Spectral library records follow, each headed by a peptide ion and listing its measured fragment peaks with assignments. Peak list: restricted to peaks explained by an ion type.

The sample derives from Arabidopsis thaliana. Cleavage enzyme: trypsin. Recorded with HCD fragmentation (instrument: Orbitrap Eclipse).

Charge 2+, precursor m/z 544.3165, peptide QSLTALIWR
86.097	61	immonium L/I
173.130	100	int. SL-CO
175.120	9	y1
188.105	12	a2
198.089	16	b2-H2O
201.126	20	int. SL
216.100	8	b2
311.176	10	b3-H2O
361.203	13	y2
413.204	10	b4-NH3
474.291	21	y3
484.247	10	b5-NH3
535.319	53	prec-H2O++
587.374	34	y4
658.411	36	y5
759.459	41	y6
872.538	17	y7
959.579	10	y8
Confidence in the match: 99%